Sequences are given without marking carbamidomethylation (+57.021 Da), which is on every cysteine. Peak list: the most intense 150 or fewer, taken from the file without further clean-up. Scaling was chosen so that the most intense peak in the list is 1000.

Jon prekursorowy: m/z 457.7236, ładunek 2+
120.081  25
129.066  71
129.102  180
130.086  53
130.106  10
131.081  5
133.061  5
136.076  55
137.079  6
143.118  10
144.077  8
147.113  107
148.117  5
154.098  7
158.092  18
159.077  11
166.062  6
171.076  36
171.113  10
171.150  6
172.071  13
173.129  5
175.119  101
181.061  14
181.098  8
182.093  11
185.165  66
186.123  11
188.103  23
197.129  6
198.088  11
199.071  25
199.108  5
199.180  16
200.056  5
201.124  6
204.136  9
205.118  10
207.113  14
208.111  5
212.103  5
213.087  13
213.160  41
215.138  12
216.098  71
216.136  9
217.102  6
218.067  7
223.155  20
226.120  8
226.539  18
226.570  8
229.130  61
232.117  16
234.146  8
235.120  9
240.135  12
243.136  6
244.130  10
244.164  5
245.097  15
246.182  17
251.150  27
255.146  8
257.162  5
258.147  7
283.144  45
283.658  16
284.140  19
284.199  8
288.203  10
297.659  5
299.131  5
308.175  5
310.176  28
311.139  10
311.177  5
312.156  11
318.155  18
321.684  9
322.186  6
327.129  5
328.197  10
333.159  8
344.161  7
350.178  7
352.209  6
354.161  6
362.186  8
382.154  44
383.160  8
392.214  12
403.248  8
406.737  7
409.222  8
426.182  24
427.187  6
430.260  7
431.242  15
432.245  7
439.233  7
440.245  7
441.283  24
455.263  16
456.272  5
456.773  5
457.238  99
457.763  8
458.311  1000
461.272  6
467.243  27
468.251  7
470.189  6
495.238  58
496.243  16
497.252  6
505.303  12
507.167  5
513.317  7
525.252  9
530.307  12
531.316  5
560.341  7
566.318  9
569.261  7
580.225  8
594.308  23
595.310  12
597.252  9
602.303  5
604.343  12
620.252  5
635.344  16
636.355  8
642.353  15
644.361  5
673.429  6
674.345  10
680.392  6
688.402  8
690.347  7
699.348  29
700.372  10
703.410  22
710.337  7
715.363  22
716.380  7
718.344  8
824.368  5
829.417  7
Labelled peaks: 205.118 = y(2) +VS, 455.263 = y(4) +HI, 602.303 = y(5) +M[Oxidation], 699.348 = y(6) +P, 350.178 = y(6) 2+, 216.098 = b(2) +TN, 597.252 = b(5) +PM[Oxidation]H, 198.088 = b(2)-H2O, 199.071 = b(2)-NH3, 188.103 = a(2), 217.102 = b(2) isotope
Proposed peptide: TNPM[Oxidation]HIVS 0.35

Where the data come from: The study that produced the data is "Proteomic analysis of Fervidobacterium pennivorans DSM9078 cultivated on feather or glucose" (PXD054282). Species: Fervidobacterium pennivorans DSM 9078. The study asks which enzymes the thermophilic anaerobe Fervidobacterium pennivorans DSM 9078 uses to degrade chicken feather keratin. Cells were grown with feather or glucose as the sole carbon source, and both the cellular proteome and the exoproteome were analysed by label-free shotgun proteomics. Proteolytic enzyme: trypsin. Instrument used: Orbitrap Exploris 480.